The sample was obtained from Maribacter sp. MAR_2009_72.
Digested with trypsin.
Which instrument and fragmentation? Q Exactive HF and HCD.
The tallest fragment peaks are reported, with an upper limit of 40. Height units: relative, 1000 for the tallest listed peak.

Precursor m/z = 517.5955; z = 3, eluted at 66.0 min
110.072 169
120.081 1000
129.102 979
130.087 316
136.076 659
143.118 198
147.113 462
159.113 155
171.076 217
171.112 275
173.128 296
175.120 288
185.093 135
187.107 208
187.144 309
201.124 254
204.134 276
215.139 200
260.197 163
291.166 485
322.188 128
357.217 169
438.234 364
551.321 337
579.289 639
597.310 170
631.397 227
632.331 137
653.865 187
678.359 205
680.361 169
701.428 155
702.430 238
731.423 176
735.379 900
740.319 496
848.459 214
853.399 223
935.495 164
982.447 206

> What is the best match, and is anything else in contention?
1) EDIERDIELFSGK (0.99)

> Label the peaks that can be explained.
- 147.113: y1
- 204.134: y2
- 291.166: y3
- 438.234: y4
- 551.321: y5
- 680.361: y6
- 597.310: y10^2
- 129.102: y1-H2O
- 130.087: y1-NH3
- 187.107: y2-NH3
- 740.319: b6-H2O
- 853.399: b7-H2O
- 982.447: b8-H2O
- 120.081: F immonium

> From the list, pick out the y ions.
y1, y2, y3, y4, y5, y6 and y10.

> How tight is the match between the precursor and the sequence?
Taking 517.5947 as the calculated m/z, the error equals +1.5 ppm.